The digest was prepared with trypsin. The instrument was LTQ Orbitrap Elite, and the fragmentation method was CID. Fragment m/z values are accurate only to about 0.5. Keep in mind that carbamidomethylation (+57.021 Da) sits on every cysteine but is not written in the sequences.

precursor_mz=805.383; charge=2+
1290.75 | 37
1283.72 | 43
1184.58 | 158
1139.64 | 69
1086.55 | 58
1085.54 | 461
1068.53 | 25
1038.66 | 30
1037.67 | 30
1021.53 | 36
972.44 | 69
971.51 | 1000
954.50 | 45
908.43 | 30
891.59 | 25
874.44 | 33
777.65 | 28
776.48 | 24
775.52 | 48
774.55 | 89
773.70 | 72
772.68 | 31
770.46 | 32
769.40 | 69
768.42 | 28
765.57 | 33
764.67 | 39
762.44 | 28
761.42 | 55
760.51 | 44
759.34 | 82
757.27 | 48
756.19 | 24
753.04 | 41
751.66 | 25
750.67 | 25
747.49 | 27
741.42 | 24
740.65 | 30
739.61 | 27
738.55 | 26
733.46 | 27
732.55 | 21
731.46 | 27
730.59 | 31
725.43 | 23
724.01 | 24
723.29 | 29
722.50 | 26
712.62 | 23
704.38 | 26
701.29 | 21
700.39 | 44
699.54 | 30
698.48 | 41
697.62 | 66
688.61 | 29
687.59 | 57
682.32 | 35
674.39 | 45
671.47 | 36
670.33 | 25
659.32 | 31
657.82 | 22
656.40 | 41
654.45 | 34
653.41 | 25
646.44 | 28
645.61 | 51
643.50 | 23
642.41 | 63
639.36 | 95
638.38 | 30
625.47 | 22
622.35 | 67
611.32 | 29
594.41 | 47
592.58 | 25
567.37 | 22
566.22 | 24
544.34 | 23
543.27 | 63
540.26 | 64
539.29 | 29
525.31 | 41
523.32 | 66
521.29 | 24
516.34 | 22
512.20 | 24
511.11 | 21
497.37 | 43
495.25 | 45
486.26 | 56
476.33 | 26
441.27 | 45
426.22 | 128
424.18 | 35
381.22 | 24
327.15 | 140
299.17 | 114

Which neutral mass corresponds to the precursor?
Applying (m/z − 1.00728) × 2 yields 1608.751 Da.

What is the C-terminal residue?
Arginine (R).

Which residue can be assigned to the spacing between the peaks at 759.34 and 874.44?
The residue mass of aspartate (D) is 115.03, which matches the gap of 115.10.

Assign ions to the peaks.
y6 = 759.34 | y7 = 874.44 | y8 = 971.51 | y9 = 1085.54 | y10 = 1184.58 | y11 = 1283.72 | b2 = 327.15 | b3 = 426.22 | b4 = 525.31 | b5 = 639.36 | y8-NH3 = 954.50 | y9-NH3 = 1068.53 | b5-NH3 = 622.35 | a2 = 299.17 | a4 = 497.37 | a5 = 611.32 | y6 13C = 760.51 | y8 13C = 972.44 | y9 13C = 1086.55

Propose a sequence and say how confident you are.
YYVVNPDNNENLR, probability 99%

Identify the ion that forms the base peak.
At m/z 971.51: y8, corresponding to the last 8 residues (PDNNENLR), charge 1+.

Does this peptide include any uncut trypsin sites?
None.

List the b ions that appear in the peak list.
b2, b3, b4 and b5.

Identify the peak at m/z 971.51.
Peak m/z 971.51 -> y8: the last 8 residues (PDNNENLR), charge 1+.